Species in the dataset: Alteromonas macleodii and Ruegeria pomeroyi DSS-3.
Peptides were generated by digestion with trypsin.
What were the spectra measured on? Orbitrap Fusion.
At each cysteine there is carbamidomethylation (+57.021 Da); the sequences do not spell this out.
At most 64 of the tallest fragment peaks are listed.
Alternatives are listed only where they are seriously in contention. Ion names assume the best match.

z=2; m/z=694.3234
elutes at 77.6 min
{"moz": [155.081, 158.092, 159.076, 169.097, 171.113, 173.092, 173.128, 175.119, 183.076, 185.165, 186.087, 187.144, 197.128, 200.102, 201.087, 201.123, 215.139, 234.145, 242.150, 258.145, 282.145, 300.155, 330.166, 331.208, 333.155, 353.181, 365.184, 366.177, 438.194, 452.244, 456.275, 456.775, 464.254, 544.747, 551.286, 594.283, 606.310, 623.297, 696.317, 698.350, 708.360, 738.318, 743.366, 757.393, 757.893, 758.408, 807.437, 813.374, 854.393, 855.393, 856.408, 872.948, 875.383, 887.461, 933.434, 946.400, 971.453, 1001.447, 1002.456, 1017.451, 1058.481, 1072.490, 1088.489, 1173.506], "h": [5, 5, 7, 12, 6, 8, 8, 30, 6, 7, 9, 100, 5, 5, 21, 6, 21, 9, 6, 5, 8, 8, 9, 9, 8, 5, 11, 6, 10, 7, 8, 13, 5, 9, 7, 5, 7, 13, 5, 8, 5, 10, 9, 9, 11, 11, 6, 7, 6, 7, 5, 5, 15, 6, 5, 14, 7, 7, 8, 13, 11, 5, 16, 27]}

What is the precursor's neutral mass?
1386.632 Da, calculated as (m/z − 1.00728) × 2.

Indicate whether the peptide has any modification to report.
No reportable modification.

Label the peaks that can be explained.
ion	m/z
y1 +R	175.119
y4 +WFD	623.297
y5 +D	738.318
y6 +H	875.383
y6²⁺	438.194
y8 +AA	1017.451
y9 +A	1088.489
y9²⁺	544.747
y10²⁺ +V	594.283
b2 +EA	201.087
b3 +V	300.155
y1-NH3	158.092
b2-H2O	183.076
b3-H2O	282.145
b4-H2O	353.181
a2	173.092
internal AVA	242.150

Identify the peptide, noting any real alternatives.
EAVAAAHDWFDR
Probability: 99%

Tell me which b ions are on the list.
b2 and b3.

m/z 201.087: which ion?
Assignment for m/z 201.087: b2, i.e. the first 2 residues (EA), charge 1+.